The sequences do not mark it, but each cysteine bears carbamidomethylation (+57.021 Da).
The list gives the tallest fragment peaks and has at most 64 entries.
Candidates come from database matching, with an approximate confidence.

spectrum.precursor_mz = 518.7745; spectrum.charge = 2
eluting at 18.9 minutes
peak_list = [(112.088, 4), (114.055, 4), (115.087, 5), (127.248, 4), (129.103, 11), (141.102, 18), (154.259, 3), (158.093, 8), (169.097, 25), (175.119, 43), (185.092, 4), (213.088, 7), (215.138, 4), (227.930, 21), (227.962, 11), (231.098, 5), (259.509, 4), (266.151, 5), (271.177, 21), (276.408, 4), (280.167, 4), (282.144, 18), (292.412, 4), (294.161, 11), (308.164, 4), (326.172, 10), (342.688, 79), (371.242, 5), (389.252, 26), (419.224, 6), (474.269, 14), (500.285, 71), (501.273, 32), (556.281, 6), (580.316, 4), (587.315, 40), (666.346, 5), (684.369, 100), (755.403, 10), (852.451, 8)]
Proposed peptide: [Acetyl]-AAPAPPASQGK
ID confidence: very strong, 99%
Chemical formula: C45H73N13O15; Monoisotopic mass: 1035.5349 Da; Share of listed intensity explained: 51%; Bonds covered: 6 of 10; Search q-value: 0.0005
Marked peaks: b1 (114.055) | y1-H2O (129.103) | internal-AP-CO (141.102) | internal-AP (169.097) | b2 (185.092) | internal-PAP (266.151) | b3 (282.144) | y6(2+) (294.161) | y7(2+) (342.688) | y4 (419.224) | y6 (587.315) | y7 (684.369) | y8 (755.403) | y9 (852.451)

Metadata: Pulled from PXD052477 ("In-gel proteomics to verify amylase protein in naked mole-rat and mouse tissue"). The study's record names Mus musculus and Heterocephalus glaber. Sample conditions: extract: in-gel tryptic digest. Proteins were subjected to digestion with trypsin. For these measurements the instrument was Orbitrap Exploris 480 and fragmentation was done by HCD.